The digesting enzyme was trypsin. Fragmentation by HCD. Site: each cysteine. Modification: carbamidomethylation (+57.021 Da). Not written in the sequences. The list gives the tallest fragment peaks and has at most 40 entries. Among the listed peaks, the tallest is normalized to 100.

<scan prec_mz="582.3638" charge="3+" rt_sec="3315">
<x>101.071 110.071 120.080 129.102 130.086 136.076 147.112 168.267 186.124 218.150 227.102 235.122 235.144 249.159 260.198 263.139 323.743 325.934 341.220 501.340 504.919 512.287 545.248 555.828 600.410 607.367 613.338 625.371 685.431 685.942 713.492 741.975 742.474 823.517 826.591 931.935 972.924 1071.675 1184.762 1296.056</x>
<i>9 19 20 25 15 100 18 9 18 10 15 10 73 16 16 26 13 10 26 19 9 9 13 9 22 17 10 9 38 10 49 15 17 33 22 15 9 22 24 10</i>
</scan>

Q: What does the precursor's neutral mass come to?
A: In daltons, 1744.070, from (m/z − 1.00728) × 3.

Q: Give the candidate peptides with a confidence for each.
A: {"VYIGKLNMILVQILK": "confident, 99%"}

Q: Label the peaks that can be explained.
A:
101.07,immonium Q
129.10,y1-H2O
130.09,y1-NH3
136.08,immonium Y
147.11,y1
186.12,GK internal
235.14,a2
260.20,y2
263.14,b2
341.22,LVQ internal
501.34,y4
600.41,y5
685.43,y12++
713.49,y6
741.98,y13++
742.47,y13++ iso1
823.52,y14++
826.59,y7
1071.68,y9
1184.76,y10

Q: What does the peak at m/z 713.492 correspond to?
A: m/z 713.492 is labelled y6, which refers to the last 6 residues (LVQILK), charge 1+.